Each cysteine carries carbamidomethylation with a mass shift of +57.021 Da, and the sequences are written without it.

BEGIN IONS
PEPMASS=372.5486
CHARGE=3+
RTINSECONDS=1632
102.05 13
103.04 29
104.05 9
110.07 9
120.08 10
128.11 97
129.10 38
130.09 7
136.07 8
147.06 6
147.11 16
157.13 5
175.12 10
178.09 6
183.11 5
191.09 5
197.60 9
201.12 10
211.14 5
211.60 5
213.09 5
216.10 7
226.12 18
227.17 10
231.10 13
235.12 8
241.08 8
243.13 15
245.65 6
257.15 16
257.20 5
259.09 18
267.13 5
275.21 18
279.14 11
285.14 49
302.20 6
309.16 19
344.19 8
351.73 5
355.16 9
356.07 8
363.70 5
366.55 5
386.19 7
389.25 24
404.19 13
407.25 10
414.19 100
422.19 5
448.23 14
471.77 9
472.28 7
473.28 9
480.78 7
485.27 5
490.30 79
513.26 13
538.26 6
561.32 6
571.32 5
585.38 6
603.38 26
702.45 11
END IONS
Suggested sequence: (+42.01)-LEEVLTNKK
Match confidence: near certain, 99%
Monoisotopic mass: 1114.6234 Da | Share of listed intensity explained: 68% | Cleavages seen: 8 of 8 | Measured neutral mass: 1114.624 Da
Ions assigned:
* 102.05 = imm. E
* 128.11 = a_1
* 129.10 = y_1-H2O
* 130.09 = y_1-NH3
* 147.11 = y_1
* 216.10 = internal-TN
* 231.10 = internal-EE-CO
* 241.08 = internal-EE-H2O
* 245.65 = y_4^2+
* 257.15 = a_2
* 257.20 = y_2-H2O
* 259.09 = internal-EE
* 267.13 = b_2-H2O
* 275.21 = y_2
* 285.14 = b_2
* 302.20 = y_5^2+
* 344.19 = internal-TNK
* 351.73 = y_6^2+
* 366.55 = parent-H2O^3+
* 386.19 = a_3
* 389.25 = y_3
* 407.25 = y_7-H2O^2+
* 414.19 = b_3
* 471.77 = y_8-H2O^2+
* 473.28 = y_4-NH3
* 480.78 = y_8^2+
* 485.27 = b_8^2+
* 490.30 = y_4
* 513.26 = b_4
* 603.38 = y_5
* 702.45 = y_6

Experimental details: The sample was obtained from Homo sapiens. The enzyme used for digestion was trypsin. Fragmentation was carried out by HCD.